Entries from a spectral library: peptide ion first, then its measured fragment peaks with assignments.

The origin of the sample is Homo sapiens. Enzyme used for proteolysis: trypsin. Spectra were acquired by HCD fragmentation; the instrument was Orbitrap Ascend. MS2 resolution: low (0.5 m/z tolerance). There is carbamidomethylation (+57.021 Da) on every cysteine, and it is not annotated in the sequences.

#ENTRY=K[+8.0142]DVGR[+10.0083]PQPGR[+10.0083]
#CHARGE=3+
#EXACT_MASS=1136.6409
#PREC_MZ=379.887
120.0 : 32
122.1 : 32
129.1 : 88
136.2 : 72
137.1 : 133
143.1 : 47
167.1 : 55
175.1 : 31
185.1 : 129 = y1
186.0 : 35
187.1 : 163
206.1 : 37
209.2 : 33
215.1 : 35
226.1 : 57
234.3 : 40
242.1 : 58 = y2
244.0 : 34
274.2 : 32
276.1 : 31
282.2 : 41
283.1 : 53
286.1 : 38
298.4 : 35
301.2 : 50
314.2 : 30
321.2 : 88 = y3-H2O
323.2 : 71 = a3
330.9 : 45
339.2 : 168 = y3
362.1 : 34
370.7 : 40
373.8 : 37
394.1 : 148 = y7^2+
408.9 : 37
421.2 : 46
434.5 : 38
438.3 : 47
443.8 : 883 = y8^2+
449.1 : 72
450.4 : 32
454.2 : 41
461.5 : 42
470.5 : 56
483.9 : 49
492.2 : 31
492.8 : 86
500.6 : 86
501.3 : 999 = y9^2+
502.0 : 139
506.7 : 114
517.2 : 33
546.2 : 65
563.3 : 39
564.3 : 405 = y5
570.3 : 32
588.3 : 51
621.4 : 33
635.3 : 30
645.3 : 65
663.4 : 91
769.5 : 162
817.5 : 44
835.4 : 33
Certainty: very strong

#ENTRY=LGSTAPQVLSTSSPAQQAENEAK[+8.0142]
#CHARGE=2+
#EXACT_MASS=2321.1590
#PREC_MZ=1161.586
185.0 : 138
226.0 : 528 = y2
283.1 : 109
297.0 : 206
325.2 : 373
341.1 : 88 = b4-H2O
367.1 : 87
371.1 : 200
384.2 : 112
394.2 : 271
396.3 : 121
402.1 : 107
410.1 : 266
412.2 : 168 = b5-H2O
430.2 : 148 = b5
438.3 : 334
469.3 : 127 = y4
509.3 : 113 = b6-H2O
523.3 : 86
525.3 : 98
557.1 : 92
591.2 : 93
594.4 : 112
598.4 : 118 = y5
606.3 : 87
608.2 : 93
623.3 : 114
661.3 : 97
669.3 : 326 = y6
683.3 : 87
697.2 : 117
718.5 : 133
736.4 : 176 = b8-H2O
754.4 : 230 = b8
758.5 : 96
796.6 : 114
797.4 : 227 = y7
849.6 : 120
905.3 : 86
925.5 : 147 = y8
938.5 : 118
939.5 : 93
947.0 : 556 = y18^2+
996.5 : 104 = y9
1093.5 : 774 = y10
1094.2 : 112
1106.5 : 115
1143.6 : 228
1156.7 : 130
1180.6 : 498 = y11
1267.6 : 421 = y12
1273.8 : 88
1349.7 : 91
1365.8 : 188
1366.7 : 109
1368.7 : 391 = y13
1437.7 : 87 = y14-H2O
1438.6 : 92 = y14-NH3
1455.7 : 965 = y14
1568.7 : 999 = y15
1569.8 : 118 = y15 M+1
1667.8 : 367 = y16
1795.9 : 97 = y17
1892.8 : 927 = y18
Certainty: very strong

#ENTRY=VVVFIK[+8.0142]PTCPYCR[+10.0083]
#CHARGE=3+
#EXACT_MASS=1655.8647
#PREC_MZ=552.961
137.1 : 267
171.1 : 360 = a2
173.2 : 345 = y2^2+
174.1 : 53
199.1 : 255 = b2
201.1 : 234
202.0 : 66
219.1 : 161
233.1 : 60
234.1 : 87
247.1 : 117
250.2 : 81
314.1 : 66
315.1 : 53
389.2 : 51
395.9 : 375 = b7^2+
404.9 : 64
426.6 : 69
429.3 : 141
431.9 : 57
435.2 : 153
443.3 : 81
452.6 : 73
454.4 : 49
459.1 : 74
482.2 : 123 = y7^2+
504.2 : 52
507.0 : 65
509.2 : 70
515.9 : 65
535.6 : 49
541.3 : 71
547.3 : 162 = precursor-H2O^3+
550.1 : 182 = y8^2+
557.2 : 70
558.2 : 156 = b5
595.3 : 54
599.4 : 104
601.1 : 52
605.3 : 159 = y4
606.5 : 70 = y4 M+1
614.5 : 58
622.3 : 70
623.3 : 75
626.4 : 53
680.4 : 108 = y10^2+
693.5 : 83
694.4 : 139 = b6
707.6 : 62
708.4 : 75
720.9 : 60
729.8 : 199 = y11^2+
730.5 : 54
765.0 : 76
773.5 : 114 = b7-H2O
790.4 : 348
791.4 : 705 = b7
792.3 : 99 = b7 M+1
886.5 : 91
904.6 : 54
962.5 : 78
963.5 : 999 = y7
964.4 : 73 = y7 M+1
1099.5 : 104 = y8
Certainty: very strong

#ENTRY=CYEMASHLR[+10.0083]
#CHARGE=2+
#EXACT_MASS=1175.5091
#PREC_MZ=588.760
133.1 : 81 = a1
136.1 : 66 = imm(Y)
161.0 : 26
185.1 : 114 = y1
188.0 : 26
205.0 : 80
225.2 : 18
233.1 : 36
251.0 : 55
261.2 : 18
265.1 : 19
278.0 : 54
279.0 : 140
280.1 : 27
293.0 : 56
296.1 : 845 = a2
297.0 : 39
298.1 : 75 = y2
306.0 : 23
307.1 : 21
324.1 : 236 = b2
338.3 : 24
362.6 : 40 = y6^2+
417.2 : 37 = y3-H2O
418.1 : 43
425.2 : 20 = a3
427.3 : 20
434.4 : 16
435.2 : 126 = y3
436.1 : 34
453.1 : 321 = b3
467.8 : 26
473.2 : 27
504.2 : 23 = y4-H2O
508.8 : 26 = y8^2+
522.3 : 294 = y4
538.3 : 29
556.1 : 20
557.1 : 20
566.2 : 25 = b4-H2O
571.1 : 57
575.3 : 24 = y5-H2O
579.9 : 223 = precursor-H2O^2+
584.3 : 19
593.3 : 468 = y5
594.3 : 26 = y5 M+1
641.4 : 21
669.4 : 20
687.3 : 23
706.4 : 45 = y6-H2O
709.4 : 37
723.8 : 17
724.5 : 612 = y6
805.4 : 17
817.5 : 28
835.5 : 180
837.5 : 22
851.4 : 17
852.7 : 23
853.4 : 999 = y7
854.2 : 82
934.5 : 106
964.6 : 19
1016.5 : 146 = y8
Certainty: very strong

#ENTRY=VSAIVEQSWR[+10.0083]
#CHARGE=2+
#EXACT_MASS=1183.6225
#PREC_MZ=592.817
129.1 : 21
136.1 : 15
157.1 : 105
159.1 : 75
167.1 : 17
169.1 : 134 = b2-H2O
171.1 : 17
183.1 : 15
185.1 : 105 = y1
187.1 : 76 = b2
195.1 : 45
213.1 : 25
215.1 : 21
229.1 : 32
240.1 : 330 = b3-H2O
241.1 : 16
258.1 : 61 = b3
272.2 : 63
285.1 : 24
296.1 : 31
325.1 : 15
329.1 : 16
339.1 : 25
343.2 : 103 = a4
345.0 : 16
353.1 : 54
355.0 : 47
357.2 : 18
371.2 : 154 = y2 or b4
381.3 : 15
407.4 : 18
439.2 : 27
440.2 : 24
458.3 : 65 = y3
464.2 : 19
470.2 : 23 = b5
514.6 : 21
519.2 : 42
520.3 : 34
560.8 : 17
568.3 : 22 = y4-H2O
583.8 : 59 = precursor-H2O^2+
586.3 : 215 = y4
628.4 : 16
697.3 : 26 = y5-H2O
715.4 : 610 = y5
716.2 : 23 = y5 M+1
739.5 : 17
796.4 : 20
797.4 : 27
813.5 : 19
814.4 : 999 = y6
815.2 : 81
816.2 : 24
861.6 : 25
872.7 : 18
909.5 : 15
927.6 : 300 = y7
970.4 : 17
981.6 : 57 = y8-NH3
998.6 : 348 = y8
999.7 : 23 = y8 M+1
1067.6 : 30 = y9-H2O
1085.6 : 241 = y9
Certainty: very strong